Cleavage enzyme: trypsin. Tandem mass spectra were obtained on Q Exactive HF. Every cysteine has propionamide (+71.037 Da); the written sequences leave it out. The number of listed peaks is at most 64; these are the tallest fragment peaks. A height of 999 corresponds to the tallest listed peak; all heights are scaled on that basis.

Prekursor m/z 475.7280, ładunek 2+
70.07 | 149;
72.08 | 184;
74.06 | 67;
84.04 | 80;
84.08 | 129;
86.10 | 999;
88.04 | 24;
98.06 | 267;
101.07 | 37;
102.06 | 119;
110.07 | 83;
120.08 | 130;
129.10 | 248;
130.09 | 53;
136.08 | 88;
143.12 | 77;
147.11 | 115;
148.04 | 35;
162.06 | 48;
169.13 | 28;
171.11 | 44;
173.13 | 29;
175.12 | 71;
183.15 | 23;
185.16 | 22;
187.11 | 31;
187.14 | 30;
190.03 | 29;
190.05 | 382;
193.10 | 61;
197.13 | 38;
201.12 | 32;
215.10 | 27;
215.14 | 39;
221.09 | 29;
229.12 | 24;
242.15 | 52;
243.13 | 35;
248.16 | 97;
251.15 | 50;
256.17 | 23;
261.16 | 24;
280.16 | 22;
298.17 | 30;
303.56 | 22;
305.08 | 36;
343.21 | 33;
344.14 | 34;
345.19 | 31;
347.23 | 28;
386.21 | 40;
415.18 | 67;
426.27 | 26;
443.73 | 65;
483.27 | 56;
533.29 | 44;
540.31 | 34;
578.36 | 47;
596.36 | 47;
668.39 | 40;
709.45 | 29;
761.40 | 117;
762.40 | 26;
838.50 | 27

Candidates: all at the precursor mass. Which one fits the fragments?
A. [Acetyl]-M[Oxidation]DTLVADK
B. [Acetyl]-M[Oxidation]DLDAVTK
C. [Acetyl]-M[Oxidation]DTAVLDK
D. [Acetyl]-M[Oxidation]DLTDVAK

Choice B ([Acetyl]-M[Oxidation]DLDAVTK).

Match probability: 99%
Interpreted peaks: 72.08 Imm-V; 74.06 Imm-T; 84.08 Imm-K-NH3; 86.10 Imm-L/I; 88.04 Imm-D; 129.10 y1-H2O; 130.09 y1-NH3; 143.12 internal-AV-CO; 147.11 y1; 162.06 a1; 171.11 internal-AV; 190.05 b1; 201.12 y4-NH3++; 229.12 internal-DL; 248.16 y2; 305.08 b2; 344.14 internal-DLD; 347.23 y3; 415.18 internal-DLDA; 443.73 precursor-CH4SO++; 533.29 y5; 761.40 y7